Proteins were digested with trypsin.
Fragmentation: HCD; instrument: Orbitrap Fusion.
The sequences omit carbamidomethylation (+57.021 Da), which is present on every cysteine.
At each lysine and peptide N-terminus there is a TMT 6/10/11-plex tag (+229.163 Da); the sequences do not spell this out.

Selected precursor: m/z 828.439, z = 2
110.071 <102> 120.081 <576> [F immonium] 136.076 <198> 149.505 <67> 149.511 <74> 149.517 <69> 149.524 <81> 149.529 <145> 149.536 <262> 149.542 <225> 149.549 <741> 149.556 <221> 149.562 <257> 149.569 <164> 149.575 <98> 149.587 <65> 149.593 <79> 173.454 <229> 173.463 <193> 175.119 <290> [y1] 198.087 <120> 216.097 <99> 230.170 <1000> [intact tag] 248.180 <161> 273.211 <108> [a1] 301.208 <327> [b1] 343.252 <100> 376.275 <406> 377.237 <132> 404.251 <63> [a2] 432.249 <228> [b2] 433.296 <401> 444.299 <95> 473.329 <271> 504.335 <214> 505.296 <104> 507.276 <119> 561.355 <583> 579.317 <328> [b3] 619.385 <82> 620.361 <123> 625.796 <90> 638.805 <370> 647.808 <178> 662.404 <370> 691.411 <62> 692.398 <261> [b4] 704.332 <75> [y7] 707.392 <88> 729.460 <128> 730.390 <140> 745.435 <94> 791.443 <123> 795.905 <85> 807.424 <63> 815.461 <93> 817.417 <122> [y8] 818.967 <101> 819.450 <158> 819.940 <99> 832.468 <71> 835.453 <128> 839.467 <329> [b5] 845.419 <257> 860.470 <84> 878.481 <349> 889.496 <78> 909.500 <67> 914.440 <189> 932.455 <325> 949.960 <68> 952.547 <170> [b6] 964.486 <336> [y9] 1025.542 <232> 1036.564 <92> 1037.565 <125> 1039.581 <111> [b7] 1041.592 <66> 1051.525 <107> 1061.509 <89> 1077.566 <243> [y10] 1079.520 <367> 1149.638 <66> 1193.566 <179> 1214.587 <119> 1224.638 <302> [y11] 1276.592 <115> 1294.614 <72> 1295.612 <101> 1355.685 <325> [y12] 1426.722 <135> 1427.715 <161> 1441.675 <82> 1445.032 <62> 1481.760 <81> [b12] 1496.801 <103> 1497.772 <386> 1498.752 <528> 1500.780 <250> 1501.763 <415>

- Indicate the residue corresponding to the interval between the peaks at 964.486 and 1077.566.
  The observed gap, 113.080, agrees with the residue mass of leucine or isoleucine (L/I), 113.084.

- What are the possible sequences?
  AMFIFLSNAGAER (90%)
Looks chimeric with: FQLFGSPSGQK/2 at m/z 827.47, with y1 (376.275), y2 (504.335), b2 (505.296), y3 (561.355), y5 (745.435), y6 (832.468), y7 (889.496), b6 (909.500), y8 (1036.564), y9 (1149.638)